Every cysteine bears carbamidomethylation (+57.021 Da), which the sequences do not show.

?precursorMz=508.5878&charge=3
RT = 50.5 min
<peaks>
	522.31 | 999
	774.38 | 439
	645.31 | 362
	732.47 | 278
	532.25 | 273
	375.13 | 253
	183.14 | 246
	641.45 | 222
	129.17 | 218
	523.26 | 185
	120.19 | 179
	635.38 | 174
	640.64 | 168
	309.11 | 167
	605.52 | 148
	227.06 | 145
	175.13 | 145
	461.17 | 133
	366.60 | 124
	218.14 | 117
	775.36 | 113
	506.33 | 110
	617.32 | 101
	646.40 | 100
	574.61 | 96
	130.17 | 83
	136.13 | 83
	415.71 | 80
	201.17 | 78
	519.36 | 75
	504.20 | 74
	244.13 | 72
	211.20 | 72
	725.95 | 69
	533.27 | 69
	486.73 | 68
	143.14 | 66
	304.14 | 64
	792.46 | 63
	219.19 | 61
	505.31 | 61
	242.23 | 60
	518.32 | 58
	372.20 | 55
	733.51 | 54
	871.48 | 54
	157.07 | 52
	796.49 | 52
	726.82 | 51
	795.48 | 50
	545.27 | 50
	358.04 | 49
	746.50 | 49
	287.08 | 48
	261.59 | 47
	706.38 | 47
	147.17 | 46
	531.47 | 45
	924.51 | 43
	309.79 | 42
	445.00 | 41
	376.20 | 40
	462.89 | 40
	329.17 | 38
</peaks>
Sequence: EPDHAIEPIFAER, secure
Modifications: none | Theoretical neutral mass: 1522.7416 Da | Precursor mass error: -0.0 ppm | Explained intensity: 53% | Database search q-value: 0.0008 | Precursor neutral mass: 1522.742 Da | Stretches of unproven order: E1-P2, D3-E7
Fragment annotation: {"F immonium": 120.19, "y1": 175.13, "b2": 227.06, "y2": 304.14, "y6++": 366.60, "y3": 375.13, "y3 M+1": 376.20, "b4-H2O": 461.17, "y4": 522.31, "b5-H2O": 532.25, "b5-H2O M+1": 533.27, "y5-H2O": 617.32, "y5": 635.38, "b6-H2O": 645.31, "b6-H2O M+1": 646.40, "y6": 732.47, "y6 M+1": 733.51, "b7-H2O": 774.38, "b7-H2O M+1": 775.36, "b7": 792.46}

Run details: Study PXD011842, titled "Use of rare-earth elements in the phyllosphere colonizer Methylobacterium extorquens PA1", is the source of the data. The sample originates from Methylorubrum extorquens PA1. Conditions of this sample: strain: PA1; material: bacterial cells. Protease for the digest: trypsin. Peptides were fragmented with HCD and the spectra were recorded on Orbitrap Fusion. Fragment tolerance: 0.5 m/z.